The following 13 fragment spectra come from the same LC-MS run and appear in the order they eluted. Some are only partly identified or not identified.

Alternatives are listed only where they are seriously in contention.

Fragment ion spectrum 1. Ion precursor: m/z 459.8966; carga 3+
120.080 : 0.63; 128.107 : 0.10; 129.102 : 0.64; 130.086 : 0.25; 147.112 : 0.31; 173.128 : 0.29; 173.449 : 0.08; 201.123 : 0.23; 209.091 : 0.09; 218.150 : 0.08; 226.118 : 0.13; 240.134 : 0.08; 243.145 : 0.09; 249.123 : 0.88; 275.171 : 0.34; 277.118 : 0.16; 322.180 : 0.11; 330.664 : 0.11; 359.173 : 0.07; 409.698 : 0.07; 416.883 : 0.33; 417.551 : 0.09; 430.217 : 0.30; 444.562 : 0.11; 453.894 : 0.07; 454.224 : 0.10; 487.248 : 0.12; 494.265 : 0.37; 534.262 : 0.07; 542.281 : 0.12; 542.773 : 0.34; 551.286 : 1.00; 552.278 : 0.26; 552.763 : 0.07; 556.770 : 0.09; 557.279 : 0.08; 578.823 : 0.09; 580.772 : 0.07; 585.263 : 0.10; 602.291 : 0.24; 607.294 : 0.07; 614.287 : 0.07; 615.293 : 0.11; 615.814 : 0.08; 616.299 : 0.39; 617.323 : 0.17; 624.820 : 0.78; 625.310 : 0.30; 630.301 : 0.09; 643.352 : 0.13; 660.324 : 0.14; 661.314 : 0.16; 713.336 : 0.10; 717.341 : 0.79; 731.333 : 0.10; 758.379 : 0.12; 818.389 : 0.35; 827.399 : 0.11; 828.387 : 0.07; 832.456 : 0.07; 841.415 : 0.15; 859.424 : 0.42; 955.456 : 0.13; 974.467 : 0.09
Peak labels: no ion series assigned
Call: not identified
Observed mass: 1376.668 Da

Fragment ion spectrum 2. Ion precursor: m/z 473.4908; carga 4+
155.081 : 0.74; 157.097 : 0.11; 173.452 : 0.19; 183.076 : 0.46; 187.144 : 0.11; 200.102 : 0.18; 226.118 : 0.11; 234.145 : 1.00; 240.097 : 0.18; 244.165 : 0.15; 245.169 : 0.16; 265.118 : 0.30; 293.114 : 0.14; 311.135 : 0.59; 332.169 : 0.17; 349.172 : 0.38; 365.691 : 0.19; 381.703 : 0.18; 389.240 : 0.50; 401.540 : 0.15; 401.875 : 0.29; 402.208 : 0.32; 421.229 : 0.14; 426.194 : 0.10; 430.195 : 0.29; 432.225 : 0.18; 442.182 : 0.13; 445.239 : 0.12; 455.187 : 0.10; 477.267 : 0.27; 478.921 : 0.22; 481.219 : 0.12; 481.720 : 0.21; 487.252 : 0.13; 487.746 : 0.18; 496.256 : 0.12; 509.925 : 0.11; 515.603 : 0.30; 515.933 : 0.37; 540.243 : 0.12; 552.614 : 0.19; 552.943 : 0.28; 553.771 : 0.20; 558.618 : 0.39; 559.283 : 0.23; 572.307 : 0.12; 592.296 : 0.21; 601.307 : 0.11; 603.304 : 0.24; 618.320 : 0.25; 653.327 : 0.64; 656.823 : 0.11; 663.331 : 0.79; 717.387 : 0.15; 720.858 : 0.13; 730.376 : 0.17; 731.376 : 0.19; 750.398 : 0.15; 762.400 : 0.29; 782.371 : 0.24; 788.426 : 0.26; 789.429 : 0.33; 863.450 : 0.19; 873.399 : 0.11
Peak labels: y2 = 234.15, y3 = 349.17, y4 = 477.27, y5 = 592.30, y6 = 663.33, y6^2 = 332.17, y7 = 762.40, y7^2 = 381.70, y8 = 863.45, y8^2 = 432.23, y9^2 = 496.26, y10^2 = 553.77, y11^2 = 603.30, y12^3 = 445.24, y13^3 = 478.92, y9-H2O^2 = 487.25, y9-NH3^2 = 487.75, b2-H2O = 183.08, b3-H2O = 311.14, b5-H2O = 540.24, internal ADKN(deam) = 430.20
Call: EAQQTKVDQTVADKN(deam)SK
Posterior probability: 99%
Runners-up: nothing close
Formula: C77H131N23O32
Calculated mass: 1889.9330 Da
Bond coverage: 12 of 16
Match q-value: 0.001
Observed mass: 1889.934 Da

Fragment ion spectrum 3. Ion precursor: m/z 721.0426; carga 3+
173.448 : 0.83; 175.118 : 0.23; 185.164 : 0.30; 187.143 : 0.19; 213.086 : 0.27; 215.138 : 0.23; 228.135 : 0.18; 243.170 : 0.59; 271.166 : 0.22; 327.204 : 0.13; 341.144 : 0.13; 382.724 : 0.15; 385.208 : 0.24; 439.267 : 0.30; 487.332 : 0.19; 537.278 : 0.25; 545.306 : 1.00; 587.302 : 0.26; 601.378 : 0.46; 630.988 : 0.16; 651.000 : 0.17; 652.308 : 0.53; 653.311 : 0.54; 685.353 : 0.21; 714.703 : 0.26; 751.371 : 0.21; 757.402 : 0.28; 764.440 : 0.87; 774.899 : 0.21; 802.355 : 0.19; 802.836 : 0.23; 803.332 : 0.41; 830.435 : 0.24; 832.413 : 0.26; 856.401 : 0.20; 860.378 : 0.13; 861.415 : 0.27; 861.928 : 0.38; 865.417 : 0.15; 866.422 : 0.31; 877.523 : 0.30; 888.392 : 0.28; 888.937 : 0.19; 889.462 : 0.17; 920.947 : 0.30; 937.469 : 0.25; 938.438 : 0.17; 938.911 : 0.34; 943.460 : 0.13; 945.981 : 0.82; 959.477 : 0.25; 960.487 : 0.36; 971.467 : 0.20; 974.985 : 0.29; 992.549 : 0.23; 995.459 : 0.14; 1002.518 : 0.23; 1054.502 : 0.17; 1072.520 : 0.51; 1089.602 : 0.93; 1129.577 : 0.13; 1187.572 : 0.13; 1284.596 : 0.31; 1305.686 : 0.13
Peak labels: no ion series assigned
Call: none found
Observed mass: 2160.106 Da

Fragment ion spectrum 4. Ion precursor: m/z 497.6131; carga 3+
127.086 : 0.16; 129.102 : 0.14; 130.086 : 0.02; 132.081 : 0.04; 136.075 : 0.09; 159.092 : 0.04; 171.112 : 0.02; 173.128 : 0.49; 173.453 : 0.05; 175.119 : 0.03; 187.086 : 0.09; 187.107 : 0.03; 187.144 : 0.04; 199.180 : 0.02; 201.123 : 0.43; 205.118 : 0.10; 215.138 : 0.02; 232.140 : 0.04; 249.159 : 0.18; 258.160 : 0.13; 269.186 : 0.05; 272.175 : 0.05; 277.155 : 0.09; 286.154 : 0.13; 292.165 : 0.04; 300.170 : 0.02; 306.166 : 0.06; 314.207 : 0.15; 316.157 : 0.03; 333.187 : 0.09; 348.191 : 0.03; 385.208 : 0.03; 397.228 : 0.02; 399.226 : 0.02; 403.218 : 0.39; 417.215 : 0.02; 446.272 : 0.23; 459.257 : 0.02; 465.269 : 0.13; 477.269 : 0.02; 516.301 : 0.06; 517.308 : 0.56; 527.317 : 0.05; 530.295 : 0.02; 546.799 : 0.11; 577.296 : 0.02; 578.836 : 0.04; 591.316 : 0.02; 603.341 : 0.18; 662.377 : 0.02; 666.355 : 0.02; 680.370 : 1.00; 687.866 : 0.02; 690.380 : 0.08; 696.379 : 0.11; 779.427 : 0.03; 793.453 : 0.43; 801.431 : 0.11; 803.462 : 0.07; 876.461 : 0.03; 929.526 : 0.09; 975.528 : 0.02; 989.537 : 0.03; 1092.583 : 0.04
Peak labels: no ion series assigned
Call: no confident match
Observed mass: 1489.817 Da

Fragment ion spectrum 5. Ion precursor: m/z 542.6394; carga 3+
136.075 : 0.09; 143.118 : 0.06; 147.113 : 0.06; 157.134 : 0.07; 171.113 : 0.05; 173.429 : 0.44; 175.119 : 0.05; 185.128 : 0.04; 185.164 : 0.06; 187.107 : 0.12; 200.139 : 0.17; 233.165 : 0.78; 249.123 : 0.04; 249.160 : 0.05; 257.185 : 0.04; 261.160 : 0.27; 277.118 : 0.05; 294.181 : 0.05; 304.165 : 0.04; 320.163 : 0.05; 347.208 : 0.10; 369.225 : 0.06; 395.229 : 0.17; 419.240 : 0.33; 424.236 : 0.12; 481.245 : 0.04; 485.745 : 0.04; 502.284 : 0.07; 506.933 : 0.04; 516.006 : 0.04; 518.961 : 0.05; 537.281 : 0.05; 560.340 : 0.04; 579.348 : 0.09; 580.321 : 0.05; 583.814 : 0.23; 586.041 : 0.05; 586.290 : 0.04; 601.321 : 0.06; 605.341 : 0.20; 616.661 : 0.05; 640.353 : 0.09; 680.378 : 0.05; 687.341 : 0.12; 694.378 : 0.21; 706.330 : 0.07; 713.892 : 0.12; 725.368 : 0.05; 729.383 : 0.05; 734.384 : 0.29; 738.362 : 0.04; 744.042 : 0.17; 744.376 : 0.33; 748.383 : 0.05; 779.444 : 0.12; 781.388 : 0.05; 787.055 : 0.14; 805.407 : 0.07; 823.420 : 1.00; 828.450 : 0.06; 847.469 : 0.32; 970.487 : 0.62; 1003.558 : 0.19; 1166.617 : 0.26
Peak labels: y1 = 175.12, y3 = 419.24, y4 = 605.34, y5 = 734.38, y6 = 847.47, y6^2 = 424.24, y8 = 1003.56, y8^2 = 502.28, y9 = 1166.62, y9^2 = 583.81, y10^2 = 640.35, y11^2 = 713.89, y12^3 = 518.96, b2 = 200.14, b3 = 347.21, b6 = 680.38, b7 = 779.44, internal YGV = 320.16, internal FIYG = 481.25, Y immonium = 136.08
Call: AKFIYGVLEK(cm)PFR
Posterior probability: 75%
Runners-up: another sequence or form, probability 25%
Observed mass: 1624.896 Da

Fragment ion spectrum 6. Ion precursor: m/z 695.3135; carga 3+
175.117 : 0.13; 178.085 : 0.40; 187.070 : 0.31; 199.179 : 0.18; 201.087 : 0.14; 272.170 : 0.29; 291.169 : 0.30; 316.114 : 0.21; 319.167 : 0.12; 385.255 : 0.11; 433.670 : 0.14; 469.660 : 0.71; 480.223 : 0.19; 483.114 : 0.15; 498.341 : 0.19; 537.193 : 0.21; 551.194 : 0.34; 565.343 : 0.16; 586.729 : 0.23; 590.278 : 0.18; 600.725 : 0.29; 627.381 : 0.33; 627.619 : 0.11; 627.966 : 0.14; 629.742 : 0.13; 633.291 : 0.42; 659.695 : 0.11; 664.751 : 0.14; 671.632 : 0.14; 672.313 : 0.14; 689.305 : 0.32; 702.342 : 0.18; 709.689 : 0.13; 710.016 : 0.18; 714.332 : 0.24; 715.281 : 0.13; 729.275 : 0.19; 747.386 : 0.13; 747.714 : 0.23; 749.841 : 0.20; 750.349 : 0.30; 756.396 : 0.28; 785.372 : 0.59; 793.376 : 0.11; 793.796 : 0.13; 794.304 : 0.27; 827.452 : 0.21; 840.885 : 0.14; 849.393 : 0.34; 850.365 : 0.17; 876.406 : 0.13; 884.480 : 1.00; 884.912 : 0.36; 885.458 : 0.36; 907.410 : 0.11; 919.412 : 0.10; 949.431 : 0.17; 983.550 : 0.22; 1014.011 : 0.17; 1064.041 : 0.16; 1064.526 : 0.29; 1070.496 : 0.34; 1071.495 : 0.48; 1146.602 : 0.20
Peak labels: y1 = 175.12, y2 = 272.17, y3 = 385.26, y4 = 498.34, y5 = 627.38, y7 = 827.45, y8 = 884.48, y9 = 983.55, y10 = 1146.60, y13^2 = 714.33, y14^2 = 749.84, y15^2 = 785.37, y16^2 = 849.39, y17^2 = 884.91, y17^3 = 590.28, y18^2 = 949.43, y18^3 = 633.29, y19^3 = 671.63, b2 = 187.07, b3 = 316.11, y16-NH3^2 = 840.89, y17-NH3^2 = 876.41, precursor-H2O^3 = 689.31, y14^2 iso1 = 750.35
Call: ADEAQAAGADYVGAEELIPR, carrying a calcium ion in place of two protons (+37.947 Da) at an undetermined site
Posterior probability: 90%
Runners-up: nothing close
Observed mass: 2082.919 Da

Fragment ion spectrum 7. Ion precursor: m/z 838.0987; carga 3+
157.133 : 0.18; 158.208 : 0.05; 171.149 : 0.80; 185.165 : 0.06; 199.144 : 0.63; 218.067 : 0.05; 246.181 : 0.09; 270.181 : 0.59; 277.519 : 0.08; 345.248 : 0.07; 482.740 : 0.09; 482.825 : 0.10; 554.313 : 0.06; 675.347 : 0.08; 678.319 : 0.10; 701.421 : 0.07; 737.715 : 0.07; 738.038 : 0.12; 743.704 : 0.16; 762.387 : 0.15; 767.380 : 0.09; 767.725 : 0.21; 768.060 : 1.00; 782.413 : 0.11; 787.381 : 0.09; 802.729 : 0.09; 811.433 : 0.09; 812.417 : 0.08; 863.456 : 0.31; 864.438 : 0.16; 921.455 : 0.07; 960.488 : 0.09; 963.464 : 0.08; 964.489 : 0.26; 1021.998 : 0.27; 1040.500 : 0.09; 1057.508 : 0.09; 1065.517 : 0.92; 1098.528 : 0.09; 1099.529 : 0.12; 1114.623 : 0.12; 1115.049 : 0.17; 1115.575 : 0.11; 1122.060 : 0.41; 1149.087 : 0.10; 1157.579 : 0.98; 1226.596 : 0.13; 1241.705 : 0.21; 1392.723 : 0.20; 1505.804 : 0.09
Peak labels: y2 = 246.18, y3 = 345.25, y6 = 701.42, y12 = 1392.72, y13 = 1505.80, y15^2 = 863.46, y17^2 = 964.49, y18^2 = 1022.00, y19^2 = 1065.52, y20^2 = 1122.06, y21^2 = 1157.58, b2 = 199.14, b3 = 270.18, b8 = 787.38, a2 = 171.15
Call: VVALSDSN(deam)GYIYDKDGIQLDVVK
Posterior probability: 98%
Runners-up: nothing close
Formula: C112H178N26O39
Calculated mass: 2511.2745 Da
Bond coverage: 11 of 22
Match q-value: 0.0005
Observed mass: 2511.274 Da

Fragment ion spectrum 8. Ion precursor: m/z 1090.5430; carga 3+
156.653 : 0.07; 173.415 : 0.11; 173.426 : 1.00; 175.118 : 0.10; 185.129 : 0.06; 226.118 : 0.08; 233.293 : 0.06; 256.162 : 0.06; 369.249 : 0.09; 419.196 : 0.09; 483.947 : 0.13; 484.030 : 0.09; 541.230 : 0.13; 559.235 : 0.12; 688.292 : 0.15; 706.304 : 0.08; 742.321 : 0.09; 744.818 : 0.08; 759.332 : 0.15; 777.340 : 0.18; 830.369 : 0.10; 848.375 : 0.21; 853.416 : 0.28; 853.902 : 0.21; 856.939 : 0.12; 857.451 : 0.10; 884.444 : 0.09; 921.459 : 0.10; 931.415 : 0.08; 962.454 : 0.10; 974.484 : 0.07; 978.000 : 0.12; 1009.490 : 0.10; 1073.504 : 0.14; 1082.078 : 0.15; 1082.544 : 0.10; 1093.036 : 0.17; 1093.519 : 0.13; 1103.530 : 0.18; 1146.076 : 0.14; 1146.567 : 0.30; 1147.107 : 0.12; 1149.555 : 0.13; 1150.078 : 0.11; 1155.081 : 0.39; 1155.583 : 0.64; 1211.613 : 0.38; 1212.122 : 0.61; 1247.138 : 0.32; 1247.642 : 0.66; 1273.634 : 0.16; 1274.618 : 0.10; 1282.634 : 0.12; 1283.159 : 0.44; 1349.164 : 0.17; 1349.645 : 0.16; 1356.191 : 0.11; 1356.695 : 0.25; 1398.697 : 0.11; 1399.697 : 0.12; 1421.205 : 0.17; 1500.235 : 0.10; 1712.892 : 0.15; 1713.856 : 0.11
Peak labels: no ion series assigned
Call: no confident match
Observed mass: 3268.607 Da

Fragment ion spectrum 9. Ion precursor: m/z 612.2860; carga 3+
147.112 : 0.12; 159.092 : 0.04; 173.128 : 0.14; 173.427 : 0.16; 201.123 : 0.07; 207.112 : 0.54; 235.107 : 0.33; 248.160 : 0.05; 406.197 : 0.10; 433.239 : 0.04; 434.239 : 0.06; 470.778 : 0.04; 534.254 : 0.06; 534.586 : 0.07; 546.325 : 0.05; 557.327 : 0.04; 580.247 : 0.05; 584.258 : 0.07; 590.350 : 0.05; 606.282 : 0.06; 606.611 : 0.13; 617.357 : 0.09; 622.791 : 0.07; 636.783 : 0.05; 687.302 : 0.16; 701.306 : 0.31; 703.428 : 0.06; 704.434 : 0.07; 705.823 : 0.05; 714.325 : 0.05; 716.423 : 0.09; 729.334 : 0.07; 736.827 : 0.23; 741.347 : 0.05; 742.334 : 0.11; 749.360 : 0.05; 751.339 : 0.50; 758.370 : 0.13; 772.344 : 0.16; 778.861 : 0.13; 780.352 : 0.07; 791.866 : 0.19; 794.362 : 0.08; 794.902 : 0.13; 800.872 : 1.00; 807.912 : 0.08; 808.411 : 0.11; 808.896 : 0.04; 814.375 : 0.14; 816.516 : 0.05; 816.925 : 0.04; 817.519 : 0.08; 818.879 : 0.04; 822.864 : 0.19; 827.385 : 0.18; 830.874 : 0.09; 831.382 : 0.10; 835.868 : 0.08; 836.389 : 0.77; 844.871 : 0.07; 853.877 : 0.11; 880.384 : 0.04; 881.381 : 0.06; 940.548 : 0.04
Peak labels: y1 = 147.11, y2 = 248.16, y3 = 434.24, y12^2 = 751.34, y13^2 = 800.87, y13^3 = 534.25, y14^2 = 836.39, b2 = 235.11, y12-H2O^2 = 742.33, y13-H2O^2 = 791.87, y14-H2O^2 = 827.39, a2 = 207.11, precursor-H2O^3 = 606.28, precursor-NH3^3 = 606.61, W immonium = 159.09, y13^3 iso1 = 534.59
Call: YAVGQFNINNLEWTK with a calcium ion in place of two protons (+37.947 Da); the site is not settled
Posterior probability: 90%
Runners-up: nothing close
Observed mass: 1833.836 Da

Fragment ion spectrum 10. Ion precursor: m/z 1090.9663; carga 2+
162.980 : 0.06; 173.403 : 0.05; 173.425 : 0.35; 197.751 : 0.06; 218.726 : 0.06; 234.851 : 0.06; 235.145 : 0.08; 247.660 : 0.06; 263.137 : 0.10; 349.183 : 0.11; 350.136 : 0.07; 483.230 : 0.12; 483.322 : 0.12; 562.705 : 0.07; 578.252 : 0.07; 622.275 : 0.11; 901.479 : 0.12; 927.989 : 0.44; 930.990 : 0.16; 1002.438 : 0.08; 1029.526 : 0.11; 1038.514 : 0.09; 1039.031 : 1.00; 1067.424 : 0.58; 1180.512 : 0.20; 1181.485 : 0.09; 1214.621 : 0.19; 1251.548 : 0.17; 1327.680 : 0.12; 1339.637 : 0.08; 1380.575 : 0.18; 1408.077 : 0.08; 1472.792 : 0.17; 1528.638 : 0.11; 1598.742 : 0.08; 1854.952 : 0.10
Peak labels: y3 = 349.18, y6 = 622.28, y11 = 1067.42, y12 = 1180.51, y13 = 1251.55, y14 = 1380.58, b2 = 263.14, a2 = 235.15
Call: YVEDFFEALGSS(fo)ADSADSSR
Posterior probability: 20%
Runners-up: YVEDFFEALGS(fo)SADSADSSR, probability 20%; another sequence or form, probability 60%
The fragments leave the site open.
Observed mass: 2179.918 Da

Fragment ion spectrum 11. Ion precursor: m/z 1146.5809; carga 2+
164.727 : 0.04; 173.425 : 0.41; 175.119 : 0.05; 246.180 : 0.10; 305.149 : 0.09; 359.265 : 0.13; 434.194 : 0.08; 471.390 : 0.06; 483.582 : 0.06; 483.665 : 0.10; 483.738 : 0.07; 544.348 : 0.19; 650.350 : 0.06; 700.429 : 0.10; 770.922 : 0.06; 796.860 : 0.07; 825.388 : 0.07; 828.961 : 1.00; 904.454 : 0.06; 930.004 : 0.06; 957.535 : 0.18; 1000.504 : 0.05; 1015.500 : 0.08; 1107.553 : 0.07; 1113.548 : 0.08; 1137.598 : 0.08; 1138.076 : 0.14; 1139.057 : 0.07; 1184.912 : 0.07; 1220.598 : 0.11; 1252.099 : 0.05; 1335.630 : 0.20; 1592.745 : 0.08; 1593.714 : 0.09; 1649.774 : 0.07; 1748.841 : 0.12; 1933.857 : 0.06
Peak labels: y2 = 246.18, y3 = 359.27, y5 = 544.35, y7 = 700.43, y9 = 957.54, y15^2 = 828.96, y17^2 = 930.00, b2 = 305.15, b3 = 434.19, b10 = 1220.60, b11 = 1335.63, b13 = 1592.75, b13^2 = 796.86, b14 = 1649.77, b14^2 = 825.39, b15 = 1748.84, b17 = 1933.86, precursor-NH3^2 = 1138.08
Call: (fo)-IYESDPFARLDQEGVGQLVK
Posterior probability: 85%
Runners-up: another sequence or form, probability 15%
Formula: C102H158N26O34
Calculated mass: 2291.1434 Da
Bond coverage: 10 of 19
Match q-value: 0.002
Observed mass: 2291.147 Da

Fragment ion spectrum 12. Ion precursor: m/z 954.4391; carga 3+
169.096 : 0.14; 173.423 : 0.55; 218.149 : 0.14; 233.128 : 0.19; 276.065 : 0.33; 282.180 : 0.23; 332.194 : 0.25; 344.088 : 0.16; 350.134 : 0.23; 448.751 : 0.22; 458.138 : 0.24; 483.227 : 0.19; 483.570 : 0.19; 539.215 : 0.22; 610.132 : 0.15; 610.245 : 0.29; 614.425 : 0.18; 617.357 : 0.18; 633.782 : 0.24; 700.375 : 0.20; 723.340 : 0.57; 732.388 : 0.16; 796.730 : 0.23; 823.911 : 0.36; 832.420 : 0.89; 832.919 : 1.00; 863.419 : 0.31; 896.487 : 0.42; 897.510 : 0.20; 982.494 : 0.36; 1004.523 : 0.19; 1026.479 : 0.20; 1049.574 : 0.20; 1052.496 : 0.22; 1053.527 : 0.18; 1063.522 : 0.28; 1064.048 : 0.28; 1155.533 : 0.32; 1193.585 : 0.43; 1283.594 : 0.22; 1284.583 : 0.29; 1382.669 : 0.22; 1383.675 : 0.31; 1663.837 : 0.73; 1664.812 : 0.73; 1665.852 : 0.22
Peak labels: y2 = 218.15, y3 = 332.19, y5 = 617.36, y6 = 732.39, y7 = 863.42, y8 = 1026.48, y9 = 1155.53, y10 = 1283.59, y11 = 1382.67, y14 = 1663.84, y14^2 = 832.42, y18^2 = 1063.52, y20^2 = 1193.59, y10-NH3^2 = 633.78, y14-NH3^2 = 823.91, b3-H2O = 344.09, b4-H2O = 458.14, internal ALP = 282.18, internal YDA = 350.13, internal PYYD = 539.22, y14^2 iso1 = 832.92, y11 iso1 = 1383.68
Call: EAC[+58.0055]NPYYDALPAIVQEYMDK[+58.0055]VNAK
Posterior probability: 40%
Runners-up: another sequence or form, probability 60%
Observed mass: 2860.295 Da

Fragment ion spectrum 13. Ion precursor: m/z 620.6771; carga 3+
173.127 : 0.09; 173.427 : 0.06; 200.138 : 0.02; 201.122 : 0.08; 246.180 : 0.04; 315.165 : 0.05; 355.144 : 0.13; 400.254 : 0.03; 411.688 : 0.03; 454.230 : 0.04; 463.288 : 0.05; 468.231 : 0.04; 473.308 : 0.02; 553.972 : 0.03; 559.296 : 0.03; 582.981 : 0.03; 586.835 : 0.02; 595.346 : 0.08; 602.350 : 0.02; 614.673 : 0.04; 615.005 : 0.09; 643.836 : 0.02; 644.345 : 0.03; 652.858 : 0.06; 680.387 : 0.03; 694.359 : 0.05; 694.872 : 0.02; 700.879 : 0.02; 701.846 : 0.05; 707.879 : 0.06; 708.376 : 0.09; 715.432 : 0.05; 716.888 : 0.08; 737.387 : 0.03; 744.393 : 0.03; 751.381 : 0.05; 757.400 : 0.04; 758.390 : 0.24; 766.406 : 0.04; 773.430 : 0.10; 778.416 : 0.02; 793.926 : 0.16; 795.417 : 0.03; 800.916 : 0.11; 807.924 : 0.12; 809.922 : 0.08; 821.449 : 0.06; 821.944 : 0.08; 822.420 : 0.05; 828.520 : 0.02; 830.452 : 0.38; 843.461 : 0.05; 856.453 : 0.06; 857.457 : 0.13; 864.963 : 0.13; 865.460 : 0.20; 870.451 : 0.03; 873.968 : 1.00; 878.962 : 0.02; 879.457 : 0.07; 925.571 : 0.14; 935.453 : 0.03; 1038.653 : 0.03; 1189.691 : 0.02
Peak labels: no ion series assigned
Call: unidentified
Observed mass: 1859.009 Da

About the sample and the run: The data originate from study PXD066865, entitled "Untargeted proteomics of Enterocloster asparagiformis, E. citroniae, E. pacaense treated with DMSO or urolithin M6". Sample details: material: cell lysate; treatment: vehicle (DMSO); time: 4 h. The protease used was trypsin. The mass spectrometer was Orbitrap Fusion.